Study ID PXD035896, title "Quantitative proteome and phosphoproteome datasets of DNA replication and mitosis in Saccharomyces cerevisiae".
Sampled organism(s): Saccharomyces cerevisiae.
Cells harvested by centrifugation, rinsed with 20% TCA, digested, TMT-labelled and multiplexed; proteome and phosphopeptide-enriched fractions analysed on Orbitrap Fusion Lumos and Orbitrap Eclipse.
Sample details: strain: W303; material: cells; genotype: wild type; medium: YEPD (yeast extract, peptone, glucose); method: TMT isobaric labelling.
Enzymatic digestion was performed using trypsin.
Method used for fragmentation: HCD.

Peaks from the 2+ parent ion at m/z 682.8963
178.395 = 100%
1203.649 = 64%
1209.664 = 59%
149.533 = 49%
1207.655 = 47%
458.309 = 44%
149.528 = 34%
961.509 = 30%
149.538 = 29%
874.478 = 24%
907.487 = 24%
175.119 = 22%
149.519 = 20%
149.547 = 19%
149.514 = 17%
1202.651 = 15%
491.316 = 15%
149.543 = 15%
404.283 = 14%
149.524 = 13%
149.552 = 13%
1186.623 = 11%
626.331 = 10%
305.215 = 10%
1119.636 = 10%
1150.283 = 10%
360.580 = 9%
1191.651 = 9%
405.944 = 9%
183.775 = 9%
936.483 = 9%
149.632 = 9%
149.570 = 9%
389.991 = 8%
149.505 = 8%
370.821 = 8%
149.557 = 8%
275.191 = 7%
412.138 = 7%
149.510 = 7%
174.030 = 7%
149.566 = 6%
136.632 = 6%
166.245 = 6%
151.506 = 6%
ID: (tmtpro)-VSPGFDIVAR
Match probability: 0.99
Calculated mass: 1363.7784 Da
Bond coverage: 5 of 9
Protein match: Outer spore wall assembly protein SHE10 (SHE10, P53075)
Residues: 61-70
Residues the ladder does not order: P3-D6, I7-V8
Annotated peaks:
y4	458.309
y9	961.509
y8	874.478
b6	907.487
y1	175.119
b2	491.316
b1	404.283
tag ion	305.215
b8	1119.636